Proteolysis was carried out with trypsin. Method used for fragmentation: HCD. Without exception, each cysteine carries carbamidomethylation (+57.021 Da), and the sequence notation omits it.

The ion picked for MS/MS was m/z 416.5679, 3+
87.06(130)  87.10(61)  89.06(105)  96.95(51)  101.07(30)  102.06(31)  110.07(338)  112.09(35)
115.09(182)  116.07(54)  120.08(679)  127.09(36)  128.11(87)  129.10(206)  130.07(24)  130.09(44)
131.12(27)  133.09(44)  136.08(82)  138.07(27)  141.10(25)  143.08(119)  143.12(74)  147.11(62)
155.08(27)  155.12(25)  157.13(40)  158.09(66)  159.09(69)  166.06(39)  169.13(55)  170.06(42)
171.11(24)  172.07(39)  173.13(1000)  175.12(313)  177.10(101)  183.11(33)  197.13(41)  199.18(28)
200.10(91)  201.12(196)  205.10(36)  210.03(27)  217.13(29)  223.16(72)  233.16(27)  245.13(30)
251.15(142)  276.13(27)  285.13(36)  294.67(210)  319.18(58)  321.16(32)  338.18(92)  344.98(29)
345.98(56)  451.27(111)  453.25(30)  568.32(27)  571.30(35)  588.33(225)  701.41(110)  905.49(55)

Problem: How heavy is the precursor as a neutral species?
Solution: First m/z − 1.00728, then × 3: 1246.682 Da.

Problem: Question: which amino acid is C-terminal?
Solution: The residue is arginine (R).

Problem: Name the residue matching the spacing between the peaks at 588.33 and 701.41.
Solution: Observed 113.08, residue mass 113.08, matched to leucine or isoleucine (L/I).

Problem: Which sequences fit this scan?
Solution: SLAAGFIHIYR
Reliability: 0.99

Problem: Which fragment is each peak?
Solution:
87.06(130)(?)  87.10(61)(?)  89.06(105)(?)  96.95(51)(?)  101.07(30)(?)  102.06(31)(?)  110.07(338)(immonium H)  112.09(35)(immonium R-NH3)
115.09(182)(int(AA-CO))  116.07(54)(?)  120.08(679)(immonium F)  127.09(36)(?)  128.11(87)(?)  129.10(206)(?)  130.07(24)(?)  130.09(44)(?)
131.12(27)(?)  133.09(44)(?)  136.08(82)(immonium Y)  138.07(27)(?)  141.10(25)(?)  143.08(119)(int(AA))  143.12(74)(?)  147.11(62)(?)
155.08(27)(?)  155.12(25)(?)  157.13(40)(?)  158.09(66)(y1-NH3)  159.09(69)(?)  166.06(39)(?)  169.13(55)(?)  170.06(42)(?)
171.11(24)(?)  172.07(39)(?)  173.13(1000)(a2)  175.12(313)(y1)  177.10(101)(int(GF-CO))  183.11(33)(b2-H2O)  197.13(41)(?)  199.18(28)(?)
200.10(91)(int(AAG))  201.12(196)(b2)  205.10(36)(int(GF))  210.03(27)(?)  217.13(29)(?)  223.16(72)(int(IH-CO))  233.16(27)(?)  245.13(30)(?)
251.15(142)(int(IH))  276.13(27)(int(AGF))  285.13(36)(?)  294.67(210)(y4^2)  319.18(58)(?)  321.16(32)(y2-NH3)  338.18(92)(y2)  344.98(29)(?)
345.98(56)(?)  451.27(111)(y3)  453.25(30)(y7^2)  568.32(27)(?)  571.30(35)(y4-NH3)  588.33(225)(y4)  701.41(110)(y5)  905.49(55)(y7)